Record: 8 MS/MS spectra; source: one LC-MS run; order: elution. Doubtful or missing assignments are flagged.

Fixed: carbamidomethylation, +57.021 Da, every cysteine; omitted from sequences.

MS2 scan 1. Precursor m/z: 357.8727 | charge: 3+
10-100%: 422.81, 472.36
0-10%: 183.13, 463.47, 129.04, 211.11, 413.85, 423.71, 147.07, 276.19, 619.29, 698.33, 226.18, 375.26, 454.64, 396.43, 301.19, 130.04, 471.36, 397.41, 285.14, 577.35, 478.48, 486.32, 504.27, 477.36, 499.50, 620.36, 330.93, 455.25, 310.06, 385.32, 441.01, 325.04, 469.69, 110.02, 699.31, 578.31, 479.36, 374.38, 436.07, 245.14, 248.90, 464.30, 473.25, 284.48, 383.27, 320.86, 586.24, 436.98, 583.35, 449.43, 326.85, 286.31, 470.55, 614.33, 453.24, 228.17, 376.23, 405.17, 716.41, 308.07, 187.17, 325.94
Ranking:
  KVPKDQ[Deamidated]IDK (probable, 90%)
Stretches of unproven order: P3-K4, I7-D8
Peak assignments: 422.81 is y7(2+), 472.36 is y8(2+), 463.47 is b8(2+) or y8-H2O(2+), 129.04 is y1-H2O, 211.11 is b2-NH3, 147.07 is y1, 619.29 is y5, 375.26 is y3, 504.27 is y4, 620.36 is y5 M+1, 376.23 is y3 M+1

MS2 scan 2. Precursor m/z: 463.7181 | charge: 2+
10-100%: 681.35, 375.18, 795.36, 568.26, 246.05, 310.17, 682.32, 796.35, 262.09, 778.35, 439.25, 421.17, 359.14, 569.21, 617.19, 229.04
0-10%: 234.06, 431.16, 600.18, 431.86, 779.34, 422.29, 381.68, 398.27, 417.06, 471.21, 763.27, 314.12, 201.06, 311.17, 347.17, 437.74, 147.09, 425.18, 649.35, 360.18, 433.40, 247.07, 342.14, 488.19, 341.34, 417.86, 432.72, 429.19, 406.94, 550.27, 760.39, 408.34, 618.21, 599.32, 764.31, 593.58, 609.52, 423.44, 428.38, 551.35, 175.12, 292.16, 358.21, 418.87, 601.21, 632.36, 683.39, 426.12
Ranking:
  MNLEEYK (confident, 99%)
Stretches of unproven order: none
Peak assignments: 681.35 is y5, 795.36 is y6, 568.26 is y4, 246.05 is b2, 310.17 is y2, 682.32 is y5 M+1, 796.35 is y6 M+1, 778.35 is y6-NH3, 439.25 is y3, 421.17 is y3-H2O, 359.14 is b3, 569.21 is y4 M+1, 617.19 is b5, 229.04 is b2-NH3, 600.18 is b5-NH3, 779.34 is y6-NH3 M+1, 471.21 is b4-NH3, 763.27 is b6-NH3, 147.09 is y1, 360.18 is b3 M+1, 342.14 is b3-NH3, 488.19 is b4, 550.27 is y4-H2O, 618.21 is b5 M+1, 599.32 is b5-H2O, 764.31 is b6-NH3 M+1, 292.16 is y2-H2O, 601.21 is b5-NH3 M+1

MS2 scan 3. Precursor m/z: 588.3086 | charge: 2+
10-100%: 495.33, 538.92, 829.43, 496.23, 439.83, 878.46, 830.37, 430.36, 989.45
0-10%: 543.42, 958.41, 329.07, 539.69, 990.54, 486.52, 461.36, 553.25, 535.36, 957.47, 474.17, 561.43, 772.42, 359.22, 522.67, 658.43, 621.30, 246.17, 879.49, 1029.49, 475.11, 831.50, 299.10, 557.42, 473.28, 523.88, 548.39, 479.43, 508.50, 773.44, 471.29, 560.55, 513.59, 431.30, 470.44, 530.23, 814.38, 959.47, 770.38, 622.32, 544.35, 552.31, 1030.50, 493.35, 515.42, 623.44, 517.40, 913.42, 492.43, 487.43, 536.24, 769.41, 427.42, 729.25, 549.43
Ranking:
  VSCGNDIALVK (confident, 99%)
Stretches of unproven order: none
Peak assignments: 495.33 is y9(2+), 538.92 is y10(2+), 829.43 is y8, 830.37 is y8 M+1, 430.36 is y4, 989.45 is y9, 543.42 is y5, 329.07 is b3-H2O, 990.54 is y9 M+1, 772.42 is y7, 359.22 is y3, 658.43 is y6, 246.17 is y2, 1029.49 is b10, 431.30 is y4 M+1, 544.35 is y5 M+1, 1030.50 is b10 M+1, 913.42 is b9-NH3, 729.25 is b7-NH3

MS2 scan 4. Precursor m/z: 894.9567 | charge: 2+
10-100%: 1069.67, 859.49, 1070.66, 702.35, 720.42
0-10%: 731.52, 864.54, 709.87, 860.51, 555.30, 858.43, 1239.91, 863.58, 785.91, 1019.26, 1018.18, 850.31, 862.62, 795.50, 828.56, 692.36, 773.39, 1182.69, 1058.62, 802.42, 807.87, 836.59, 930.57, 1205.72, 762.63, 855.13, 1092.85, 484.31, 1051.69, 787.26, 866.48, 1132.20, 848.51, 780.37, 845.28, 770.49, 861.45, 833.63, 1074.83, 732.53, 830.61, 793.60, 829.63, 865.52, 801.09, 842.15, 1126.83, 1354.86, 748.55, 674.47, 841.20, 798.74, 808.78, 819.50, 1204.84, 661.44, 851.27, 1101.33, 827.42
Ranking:
  AFSEDGLPIGAGLEDLGK (confident, 99%)
Stretches of unproven order: A1-E4, D5-G6, P8-I9, L13-K18
Peak assignments: 1069.67 is y11, 859.49 is y9, 1070.66 is y11 M+1, 702.35 is b7-H2O, 720.42 is b7, 731.52 is y7, 860.51 is y9 M+1, 692.36 is a7, 1182.69 is y12, 1058.62 is b11, 802.42 is y8, 930.57 is b9, 1051.69 is y11-H2O, 732.53 is y7 M+1, 1354.86 is y14, 674.47 is y6

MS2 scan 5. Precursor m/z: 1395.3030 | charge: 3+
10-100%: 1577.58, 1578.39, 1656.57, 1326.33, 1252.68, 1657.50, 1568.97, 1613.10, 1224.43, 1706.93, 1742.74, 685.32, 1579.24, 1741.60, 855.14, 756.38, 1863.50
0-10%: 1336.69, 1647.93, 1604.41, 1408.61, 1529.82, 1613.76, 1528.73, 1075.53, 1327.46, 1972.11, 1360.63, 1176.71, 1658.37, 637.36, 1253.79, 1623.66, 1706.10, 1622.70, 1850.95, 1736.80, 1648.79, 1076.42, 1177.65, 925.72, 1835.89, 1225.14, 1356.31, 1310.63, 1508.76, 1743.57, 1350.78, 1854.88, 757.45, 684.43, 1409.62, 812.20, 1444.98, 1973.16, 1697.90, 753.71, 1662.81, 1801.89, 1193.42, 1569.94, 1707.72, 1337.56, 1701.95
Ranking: unidentified

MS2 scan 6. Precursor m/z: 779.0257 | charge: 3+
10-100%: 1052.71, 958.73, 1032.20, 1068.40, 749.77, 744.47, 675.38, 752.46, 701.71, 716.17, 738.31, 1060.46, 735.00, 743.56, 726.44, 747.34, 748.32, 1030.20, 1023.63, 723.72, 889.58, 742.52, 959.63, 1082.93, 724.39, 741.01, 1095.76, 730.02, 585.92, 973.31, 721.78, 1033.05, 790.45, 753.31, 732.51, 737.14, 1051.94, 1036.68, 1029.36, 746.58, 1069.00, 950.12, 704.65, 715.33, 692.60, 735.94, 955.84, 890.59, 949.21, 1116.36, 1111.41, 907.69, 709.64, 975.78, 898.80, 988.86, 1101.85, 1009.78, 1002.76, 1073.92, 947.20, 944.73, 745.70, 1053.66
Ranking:
  NGTFTEEQIQEFVDHFIMK with a sodium ion in place of a proton (+21.982 Da); the site is not settled (probable, 90%)
Peak assignments: 958.73 is y15(2+), 1032.20 is y16(2+), 675.38 is y5, 723.72 is b12(2+), 889.58 is y7, 585.92 is b10(2+), 790.45 is y6, 1036.68 is y8, 890.59 is y7 M+1, 1111.41 is y18(2+)

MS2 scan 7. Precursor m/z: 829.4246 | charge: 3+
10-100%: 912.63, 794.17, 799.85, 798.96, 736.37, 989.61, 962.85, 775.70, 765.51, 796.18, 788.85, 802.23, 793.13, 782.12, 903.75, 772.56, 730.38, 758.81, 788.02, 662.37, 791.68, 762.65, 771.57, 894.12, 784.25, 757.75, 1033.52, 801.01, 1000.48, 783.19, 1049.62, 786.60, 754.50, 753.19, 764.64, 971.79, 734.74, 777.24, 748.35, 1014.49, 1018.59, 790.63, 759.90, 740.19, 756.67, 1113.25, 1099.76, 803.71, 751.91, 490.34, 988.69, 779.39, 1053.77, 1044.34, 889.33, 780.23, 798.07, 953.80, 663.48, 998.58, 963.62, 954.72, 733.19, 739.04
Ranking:
  LFTYGVENPMMAIENLTATTLR isolated at M+1 (probable, 90%)
Stretches of unproven order: L1-F2, T3-P9, M10-I13, L21-R22
Peak assignments: 912.63 is b16(2+), 798.96 is b14(2+), 962.85 is b17(2+), 775.70 is y7, 662.37 is y6, 734.74 is b13(2+), 1018.59 is y9, 1113.25 is y20(2+), 1099.76 is b20(2+), 490.34 is y4, 889.33 is y8, 998.58 is b18(2+), 733.19 is y13(2+)

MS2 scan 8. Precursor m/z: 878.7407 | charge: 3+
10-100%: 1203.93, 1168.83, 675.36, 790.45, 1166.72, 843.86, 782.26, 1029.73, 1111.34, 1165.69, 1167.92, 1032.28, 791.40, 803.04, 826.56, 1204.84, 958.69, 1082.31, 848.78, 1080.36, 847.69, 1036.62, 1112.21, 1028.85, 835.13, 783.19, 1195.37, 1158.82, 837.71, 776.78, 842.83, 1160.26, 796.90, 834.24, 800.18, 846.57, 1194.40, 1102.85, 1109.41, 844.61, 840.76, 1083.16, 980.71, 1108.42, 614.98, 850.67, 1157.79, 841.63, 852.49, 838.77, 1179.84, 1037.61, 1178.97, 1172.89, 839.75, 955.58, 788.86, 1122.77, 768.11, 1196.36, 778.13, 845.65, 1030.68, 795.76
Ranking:
  DLANGTFTEQEIQEFVDHFIMK, carrying a sodium ion in place of a proton (+21.982 Da) at an undetermined site (probable, 90%)
Peak assignments: 1203.93 is y20(2+), 675.36 is y5, 790.45 is y6, 1111.34 is y18(2+), 1165.69 is y9, 1032.28 is y16(2+), 958.69 is y15(2+), 1036.62 is y8, 800.18 is b14(2+), 980.71 is b17(2+), 614.98 is b11(2+), 1037.61 is y8 M+1, 1122.77 is b19(2+)

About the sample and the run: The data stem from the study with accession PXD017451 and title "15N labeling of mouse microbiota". The study follows the in vivo turnover of gut microbiota proteins in mice by feeding a 15N-labelled diet and collecting stool over 10 time points. Heavy-labelled samples were mixed 1:1 with an unlabelled day 0 reference and analysed by metaproteomics with protein stable isotope probing. Sample details: organism: Mus musculus gut microbiota; material: stool; treatment: 15N-labelled diet; mixture: labelled sample plus unlabelled day 0 reference. The digesting enzyme was trypsin. These are CID spectra acquired on LTQ Orbitrap Elite. Fragments were measured at unit resolution, so match them within 0.5 m/z.